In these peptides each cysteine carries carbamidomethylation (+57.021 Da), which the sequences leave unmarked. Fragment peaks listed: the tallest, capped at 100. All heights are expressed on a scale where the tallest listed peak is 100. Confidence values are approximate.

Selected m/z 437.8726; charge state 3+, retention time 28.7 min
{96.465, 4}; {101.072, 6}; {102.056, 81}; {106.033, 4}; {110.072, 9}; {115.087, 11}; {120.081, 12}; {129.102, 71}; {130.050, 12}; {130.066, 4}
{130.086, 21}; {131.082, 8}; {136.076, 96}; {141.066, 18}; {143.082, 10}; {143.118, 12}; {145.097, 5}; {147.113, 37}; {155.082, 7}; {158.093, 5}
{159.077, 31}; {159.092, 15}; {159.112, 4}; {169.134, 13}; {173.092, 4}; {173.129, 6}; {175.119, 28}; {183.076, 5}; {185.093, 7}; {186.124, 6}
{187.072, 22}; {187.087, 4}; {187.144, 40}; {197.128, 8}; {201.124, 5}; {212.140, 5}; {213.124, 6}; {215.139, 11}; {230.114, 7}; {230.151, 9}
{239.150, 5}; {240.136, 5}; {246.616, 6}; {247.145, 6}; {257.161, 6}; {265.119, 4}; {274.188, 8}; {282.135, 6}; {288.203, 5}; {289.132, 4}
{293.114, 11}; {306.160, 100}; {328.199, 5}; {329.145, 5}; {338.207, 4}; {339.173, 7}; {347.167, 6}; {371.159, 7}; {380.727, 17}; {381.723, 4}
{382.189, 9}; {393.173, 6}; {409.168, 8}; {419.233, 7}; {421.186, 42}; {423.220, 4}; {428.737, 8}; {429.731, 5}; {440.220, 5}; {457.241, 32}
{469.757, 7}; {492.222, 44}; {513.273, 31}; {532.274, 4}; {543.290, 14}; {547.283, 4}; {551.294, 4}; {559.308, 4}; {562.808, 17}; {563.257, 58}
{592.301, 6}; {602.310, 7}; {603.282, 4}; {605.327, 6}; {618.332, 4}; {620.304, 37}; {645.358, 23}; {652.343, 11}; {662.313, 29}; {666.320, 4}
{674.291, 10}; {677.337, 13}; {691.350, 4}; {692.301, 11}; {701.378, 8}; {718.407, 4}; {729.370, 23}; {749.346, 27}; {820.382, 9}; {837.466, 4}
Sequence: KQAEYEAADMR
Certainty: confident, 99%
Modifications: none; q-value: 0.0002; Organism: Pristionchus pacificus; Neutral mass: 1310.596 Da; Stretches of unproven order: K1-Q2
Matched peaks: 175.119 y1, 306.160 y2, 421.186 y3, 492.222 y4, 246.616 y4^2+, 563.257 y5, 282.135 y5^2+, 692.301 y6, 257.161 b2, 328.199 b3, 457.241 b4, 620.304 b5, 749.346 b6, 820.382 b7, 158.093 y1-NH3, 289.132 y2-NH3, 674.291 y6-H2O, 239.150 b2-H2O, 240.136 b2-NH3, 120.081 b2-H2O^2+, 603.282 b5-NH3, 329.145 QAE internal, 101.072 Imm-Q, 102.056 Imm-E, 136.076 Imm-Y

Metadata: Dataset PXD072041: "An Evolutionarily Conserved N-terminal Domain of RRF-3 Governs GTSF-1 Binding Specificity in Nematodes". Species listed for the study: Caenorhabditis briggsae and Pristionchus pacificus. Experimental condition: material: whole animals (gravid adults); genotype: wild type; treatment: IgG control (rabbit IgG); time: adult; extract: immunoprecipitation. The digesting enzyme was trypsin. Fragmentation by HCD; spectra measured on Q Exactive Plus.